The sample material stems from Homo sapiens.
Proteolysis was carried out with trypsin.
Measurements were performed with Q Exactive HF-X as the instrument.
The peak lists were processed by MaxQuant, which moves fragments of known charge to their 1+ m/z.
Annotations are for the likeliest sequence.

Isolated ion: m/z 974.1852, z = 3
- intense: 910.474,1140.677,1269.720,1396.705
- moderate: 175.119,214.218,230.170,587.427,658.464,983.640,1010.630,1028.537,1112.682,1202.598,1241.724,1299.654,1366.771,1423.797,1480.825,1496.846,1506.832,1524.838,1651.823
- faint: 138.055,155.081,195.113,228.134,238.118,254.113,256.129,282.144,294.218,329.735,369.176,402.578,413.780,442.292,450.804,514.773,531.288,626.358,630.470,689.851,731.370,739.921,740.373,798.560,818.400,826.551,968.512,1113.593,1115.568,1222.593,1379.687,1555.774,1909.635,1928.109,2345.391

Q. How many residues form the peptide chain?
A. It contains 24 residues.

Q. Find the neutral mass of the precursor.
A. First m/z − 1.00728, then × 3: 2919.534 Da.

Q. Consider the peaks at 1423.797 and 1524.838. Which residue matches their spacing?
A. Spacing 101.041 -> threonine (T), residue mass 101.048.

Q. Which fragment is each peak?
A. [(155.081, "internal PG"), (175.119, "y1"), (195.113, "internal PP"), (230.170, "intact tag"), (238.118, "internal PGT-H2O"), (256.129, "internal PGT"), (282.144, "internal PPS"), (294.218, "b1²⁺"), (329.735, "b2²⁺"), (369.176, "internal PPSS"), (413.780, "b4²⁺"), (442.292, "b5²⁺"), (514.773, "y9²⁺"), (531.288, "y4"), (587.427, "b1"), (626.358, "b8-H2O²⁺"), (630.470, "a2"), (658.464, "b2"), (689.851, "y13-H2O²⁺"), (731.370, "y6"), (740.373, "y14-H2O²⁺"), (798.560, "a4"), (818.400, "y7"), (826.551, "b4"), (968.512, "precursor-NH3³⁺"), (1028.537, "y9"), (1112.682, "a7"), (1115.568, "y10"), (1140.677, "b7"), (1202.598, "y11"), (1241.724, "a8"), (1269.720, "b8"), (1299.654, "y12"), (1366.771, "b9"), (1379.687, "y13-NH3"), (1396.705, "y13"), (1423.797, "b10"), (1496.846, "a11"), (1506.832, "b11-H2O"), (1524.838, "b11"), (1651.823, "y16")]

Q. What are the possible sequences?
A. [TMT6plex]-K[TMT6plex]APAGQEEPGTPPSSPLSAEQLDR, 0.99